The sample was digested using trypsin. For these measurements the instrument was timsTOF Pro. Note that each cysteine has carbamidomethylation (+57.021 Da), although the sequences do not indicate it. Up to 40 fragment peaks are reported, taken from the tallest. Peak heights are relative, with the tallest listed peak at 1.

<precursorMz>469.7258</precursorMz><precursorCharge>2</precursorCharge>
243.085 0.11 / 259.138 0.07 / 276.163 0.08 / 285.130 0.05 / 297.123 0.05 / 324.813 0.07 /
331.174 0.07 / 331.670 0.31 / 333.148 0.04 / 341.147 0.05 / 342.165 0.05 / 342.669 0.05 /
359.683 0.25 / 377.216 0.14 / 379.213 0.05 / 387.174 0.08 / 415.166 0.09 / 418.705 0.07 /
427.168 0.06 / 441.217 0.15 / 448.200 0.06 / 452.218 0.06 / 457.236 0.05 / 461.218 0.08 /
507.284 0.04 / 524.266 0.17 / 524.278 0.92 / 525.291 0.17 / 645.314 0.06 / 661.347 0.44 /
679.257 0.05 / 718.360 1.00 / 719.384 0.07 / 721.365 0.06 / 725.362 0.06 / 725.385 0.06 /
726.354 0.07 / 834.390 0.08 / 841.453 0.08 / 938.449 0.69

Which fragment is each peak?
y2	276.163
y3	377.216
y4	524.278
y5	661.347
y5²⁺	331.174
y6	718.360
y6²⁺	359.683
y7²⁺	441.217
b4	415.166
y2-NH3	259.138
a4	387.174
parent-NH3²⁺	461.218
parent	938.449

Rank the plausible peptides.
GYGHFTTR - 0.99

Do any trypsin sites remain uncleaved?
None.

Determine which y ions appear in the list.
y2, y3, y4, y5, y6 and y7.